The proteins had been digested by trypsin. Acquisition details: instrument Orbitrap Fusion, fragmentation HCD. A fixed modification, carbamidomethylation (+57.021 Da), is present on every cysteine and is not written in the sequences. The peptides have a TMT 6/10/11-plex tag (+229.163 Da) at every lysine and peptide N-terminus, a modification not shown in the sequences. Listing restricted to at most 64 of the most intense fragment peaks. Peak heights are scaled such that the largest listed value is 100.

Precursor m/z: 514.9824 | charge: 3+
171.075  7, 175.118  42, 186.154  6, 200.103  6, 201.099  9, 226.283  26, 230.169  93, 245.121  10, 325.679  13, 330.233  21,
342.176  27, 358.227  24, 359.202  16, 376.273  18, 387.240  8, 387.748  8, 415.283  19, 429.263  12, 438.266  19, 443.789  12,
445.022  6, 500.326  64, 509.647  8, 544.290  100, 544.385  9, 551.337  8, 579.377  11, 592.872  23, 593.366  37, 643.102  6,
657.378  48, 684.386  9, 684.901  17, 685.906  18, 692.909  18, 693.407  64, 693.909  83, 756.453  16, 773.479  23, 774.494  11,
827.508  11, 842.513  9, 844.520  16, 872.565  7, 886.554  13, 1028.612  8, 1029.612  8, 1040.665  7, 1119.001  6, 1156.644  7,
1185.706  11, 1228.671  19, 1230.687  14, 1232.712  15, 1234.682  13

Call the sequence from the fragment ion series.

Precursor at m/z 514.9824 and 3+, hence neutral mass 1541.925 Da.

Reading from the C-terminal end, the y series starts at water plus a proton (19.018):
y1 175.118: +156.100 = R
y3 359.202: +184.084 = maybe P + S; order not shown
y5 773.479: +414.277 = maybe G + K(+229.16); order not shown
y6 886.554: +113.075 = L/I
y ion 1185.706: +299.152 = maybe L/I + W; order not shown
Step from the last y ion to MH+: 357.23 = Q with the terminal +229.16

b-ion ladder, read starting at the N-terminus, from a single proton (1.007):
b1 358.227: +357.220 = Q with the terminal +229.16
b2 429.263: +71.036 = A
b3 544.290: +115.027 = D
b4 657.378: +113.088 = L/I

The steps fix QADLL(414.277 Da)(184.084 Da)R, where a mass stands for residues that they leave open. L stands for leucine or isoleucine, which have the same mass.

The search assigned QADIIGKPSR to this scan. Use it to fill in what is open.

The gap of 414.277 is GK[TMT6plex], calculated 414.279.
The gap of 184.084 is PS, calculated 184.085.
Peptide mass: 1541.930 Da (calculated).

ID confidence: 0.99
Fragment assignments: {"y1": 175.118, "y3": 359.202, "y5": 773.479, "y5²⁺": 387.240, "y6": 886.554, "y6²⁺": 443.789, "y7²⁺": 500.326, "y9": 1185.706, "b1": 358.227, "b2": 429.263, "b3": 544.290, "b4": 657.378, "b7²⁺": 592.872, "y2-NH3": 245.121, "y3-NH3": 342.176, "y5-NH3": 756.453, "a1": 330.233, "GK internal": 415.283, "cleaved tag": 230.169}